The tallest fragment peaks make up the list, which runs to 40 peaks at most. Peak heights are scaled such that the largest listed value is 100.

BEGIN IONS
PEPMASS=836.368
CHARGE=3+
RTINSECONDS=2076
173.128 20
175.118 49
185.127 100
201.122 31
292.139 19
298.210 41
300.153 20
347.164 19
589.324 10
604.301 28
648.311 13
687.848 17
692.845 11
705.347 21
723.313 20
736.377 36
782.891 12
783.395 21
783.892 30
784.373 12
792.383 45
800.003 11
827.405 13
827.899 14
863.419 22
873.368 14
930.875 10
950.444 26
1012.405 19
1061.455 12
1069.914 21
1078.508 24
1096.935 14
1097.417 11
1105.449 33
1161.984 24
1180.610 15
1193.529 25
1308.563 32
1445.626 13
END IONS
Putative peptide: AILADYDDANHDDQSASTGTVGDR
Match confidence: high
Elemental formula: C101H155N31O44
Calculated monoisotopic mass: 2506.0844 Da
Share of listed intensity explained: 72%
From protein: CobW C-terminal domain-containing protein (PHATRDRAFT_42902, B7FPZ0)
Position in protein: 1258-1281
Residues whose order the peaks leave open: A1-I2, D8-N10, G19-V21, G22-D23
Assigned peaks: {"173.128": "int TV-CO", "175.118": "y(1)", "185.127": "b(2)", "201.122": "int TV", "298.210": "b(3)", "300.153": "int LAD", "347.164": "y(3)", "604.301": "y(6)", "705.347": "y(7)", "723.313": "y(14)++", "792.383": "y(8)", "863.419": "y(9)", "873.368": "y(17)++", "930.875": "y(18)++", "950.444": "y(10)", "1012.405": "y(19)++", "1069.914": "y(20)++", "1078.508": "y(11)", "1096.935": "y(21)-NH3++", "1105.449": "y(21)++", "1161.984": "y(22)++", "1193.529": "y(12)", "1308.563": "y(13)", "1445.626": "y(14)"}

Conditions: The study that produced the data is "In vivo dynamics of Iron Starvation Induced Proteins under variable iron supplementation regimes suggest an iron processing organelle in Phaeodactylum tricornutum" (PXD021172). The sample was sourced from Phaeodactylum tricornutum. Proteins were subjected to digestion with trypsin. Source instrument: Q Exactive Plus.